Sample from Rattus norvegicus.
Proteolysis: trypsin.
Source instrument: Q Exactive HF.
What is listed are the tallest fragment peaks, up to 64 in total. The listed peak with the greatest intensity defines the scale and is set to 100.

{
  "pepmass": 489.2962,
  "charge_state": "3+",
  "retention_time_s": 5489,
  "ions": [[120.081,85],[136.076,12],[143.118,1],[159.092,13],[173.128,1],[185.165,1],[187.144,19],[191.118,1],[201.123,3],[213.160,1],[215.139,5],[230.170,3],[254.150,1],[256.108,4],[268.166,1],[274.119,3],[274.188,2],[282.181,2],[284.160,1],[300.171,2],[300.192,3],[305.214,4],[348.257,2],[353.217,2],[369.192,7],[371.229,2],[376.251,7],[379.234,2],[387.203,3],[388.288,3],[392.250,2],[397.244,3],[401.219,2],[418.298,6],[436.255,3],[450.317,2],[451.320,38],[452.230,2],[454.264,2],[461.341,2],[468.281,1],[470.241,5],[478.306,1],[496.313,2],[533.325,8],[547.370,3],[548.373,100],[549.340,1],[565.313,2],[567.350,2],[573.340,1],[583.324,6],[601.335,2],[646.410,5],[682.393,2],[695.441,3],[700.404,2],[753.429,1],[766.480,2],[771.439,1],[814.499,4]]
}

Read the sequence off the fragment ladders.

Neutral mass 1464.867 Da (precursor m/z 489.2962, 3+).

y series, C-terminal end first, starting from the mass of water plus a proton (19.018):
y1 451.320: +432.302 = K(+304.21)
y2 548.373: +97.053 = P
y3 695.441: +147.068 = F
y4 766.480: +71.039 = A
Final y -> MH+: 699.39 = an unassigned stretch

Take a proton (1.007) as the start and read the b series from the N-terminus:
b2 215.139: +214.132 = a mass that would fit L/I + T
b3 401.219: +186.080 = W
b5 601.335: +200.116 = a mass that would fit L/I + S, or T + V
b6 700.404: +99.069 = V
b7 771.439: +71.035 = A
Subtracting water and the last b ion from MH+: 676.42 = an unassigned stretch

Together the steps give <gap 214.132>W<gap 200.116>VAFPK[TMTpro], with each open stretch written as its mass.

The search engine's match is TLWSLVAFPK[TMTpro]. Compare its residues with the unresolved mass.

The gap of 214.132 is TL, calculated 214.132.
The gap of 200.116 is SL, calculated 200.116.
Total: 1464.867 Da calculated, 1464.867 Da from the precursor.

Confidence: near certain, 99%
Matched peaks: 451.32 y1; 548.37 y2; 695.44 y3; 766.48 y4; 215.14 b2; 401.22 b3; 601.34 b5; 700.40 b6; 771.44 b7; 470.24 b4-H2O; 583.32 b5-H2O; 682.39 b6-H2O; 753.43 b7-H2O; 187.14 a2; 573.34 a5; 173.13 internal-SL-CO; 185.17 internal-LV-CO; 201.12 internal-SL; 213.16 internal-LV; 256.11 internal-WS-H2O; 274.12 internal-WS; 282.18 internal-SLV-H2O; 300.17 internal-LW; 300.19 internal-SLV; 369.19 internal-LWS-H2O; 371.23 internal-SLVA; 387.20 internal-LWS; 120.08 imm. F; 159.09 imm. W; 305.21 intact tag